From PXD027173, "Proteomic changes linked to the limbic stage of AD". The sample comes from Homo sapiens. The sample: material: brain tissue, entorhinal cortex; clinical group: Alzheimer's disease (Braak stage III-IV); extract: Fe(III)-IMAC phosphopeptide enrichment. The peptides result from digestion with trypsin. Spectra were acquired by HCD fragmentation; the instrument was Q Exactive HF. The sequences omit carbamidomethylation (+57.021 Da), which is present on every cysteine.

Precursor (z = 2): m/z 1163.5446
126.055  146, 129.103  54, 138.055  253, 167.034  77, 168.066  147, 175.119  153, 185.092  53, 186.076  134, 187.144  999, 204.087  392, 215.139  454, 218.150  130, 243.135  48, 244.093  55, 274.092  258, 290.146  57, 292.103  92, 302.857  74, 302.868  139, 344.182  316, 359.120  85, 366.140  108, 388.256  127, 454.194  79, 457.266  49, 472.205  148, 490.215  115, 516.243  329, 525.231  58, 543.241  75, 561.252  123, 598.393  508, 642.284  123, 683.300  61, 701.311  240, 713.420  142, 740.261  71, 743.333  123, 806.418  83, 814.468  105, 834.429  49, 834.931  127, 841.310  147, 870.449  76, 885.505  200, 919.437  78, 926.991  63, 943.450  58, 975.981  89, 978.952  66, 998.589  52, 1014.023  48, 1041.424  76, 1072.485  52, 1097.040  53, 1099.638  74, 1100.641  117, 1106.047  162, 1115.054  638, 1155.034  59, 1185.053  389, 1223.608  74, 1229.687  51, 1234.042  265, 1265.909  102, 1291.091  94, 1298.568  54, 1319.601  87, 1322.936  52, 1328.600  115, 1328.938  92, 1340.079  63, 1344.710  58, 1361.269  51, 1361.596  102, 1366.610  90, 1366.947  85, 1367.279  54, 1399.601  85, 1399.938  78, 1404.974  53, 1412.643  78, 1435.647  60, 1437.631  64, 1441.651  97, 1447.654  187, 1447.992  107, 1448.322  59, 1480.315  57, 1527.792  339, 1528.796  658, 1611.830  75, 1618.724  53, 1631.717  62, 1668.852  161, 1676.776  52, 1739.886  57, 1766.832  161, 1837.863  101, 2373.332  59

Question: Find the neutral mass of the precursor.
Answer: 2325.075 Da, which is the difference m/z − 1.00728 multiplied by 2.

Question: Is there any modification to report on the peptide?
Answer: Yes. On the peptide: phosphorylation on T8.

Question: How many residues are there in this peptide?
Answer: The peptide has 23 residues.

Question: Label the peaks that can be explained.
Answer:
mz,ion
218.15,y2+ +AK
388.26,y4+ +GL
598.39,y6+ +PL
713.42,y7+ +D
814.47,y8+ +T
885.51,y9+ +A
998.59,y10+ +L
1099.64,y11+ +T
1527.79,y15+
490.22,b5+
561.25,b6+ +A
129.10,y1-H2O+
834.43,y17-H3PO4++
359.12,b4-H2O+
472.21,b5-H2O+
543.24,b6-H2O+
701.31,b8-H3PO4+
1155.03,precursor-NH3++

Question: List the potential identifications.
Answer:
1. DSSSLAGT[+79.9663]PSDETLATDPLGLAK [confident]

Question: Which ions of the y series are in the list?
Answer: y2, y4, y6, y7, y8, y9, y10, y11 and y15.

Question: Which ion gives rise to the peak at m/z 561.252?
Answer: The annotation at m/z 561.252 is b6+, which stands for the first 6 residues (DSSSLA), charge 1+.